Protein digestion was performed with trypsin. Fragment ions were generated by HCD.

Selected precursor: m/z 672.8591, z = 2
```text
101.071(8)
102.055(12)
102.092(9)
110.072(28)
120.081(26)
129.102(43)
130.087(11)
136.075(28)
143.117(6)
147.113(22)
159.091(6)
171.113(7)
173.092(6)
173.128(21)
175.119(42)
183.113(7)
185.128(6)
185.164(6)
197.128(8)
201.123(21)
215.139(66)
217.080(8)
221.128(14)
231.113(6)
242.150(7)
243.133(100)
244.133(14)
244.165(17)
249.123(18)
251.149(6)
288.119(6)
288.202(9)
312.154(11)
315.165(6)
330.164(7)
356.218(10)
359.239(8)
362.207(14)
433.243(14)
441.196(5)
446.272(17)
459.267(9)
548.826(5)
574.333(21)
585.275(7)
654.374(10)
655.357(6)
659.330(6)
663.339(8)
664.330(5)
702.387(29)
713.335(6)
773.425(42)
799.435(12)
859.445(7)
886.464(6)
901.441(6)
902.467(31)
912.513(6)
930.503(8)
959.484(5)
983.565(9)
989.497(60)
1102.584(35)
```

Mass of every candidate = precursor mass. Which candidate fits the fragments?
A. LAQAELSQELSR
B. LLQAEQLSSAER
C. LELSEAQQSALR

C
Matched b and y ions by option: 2 for A, 1 for B and 12 for C.

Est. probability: 99%
Annotation: 243.133 -> b2, 215.139 -> a2, 989.497 -> y9, 773.425 -> y7, 175.119 -> y1, 1102.584 -> y10, 902.467 -> y8, 702.387 -> y6, 173.128 -> internal LS-CO, 574.333 -> y5, 201.123 -> internal LS, 446.272 -> y4, 102.055 -> imm. E, 312.154 -> internal ELS-H2O, 356.218 -> b3, 288.202 -> y2, 217.080 -> internal SE, 101.071 -> imm. Q, 359.239 -> y3, 330.164 -> internal ELS, 183.113 -> internal LS-H2O, 288.119 -> internal SEA, 185.128 -> internal AL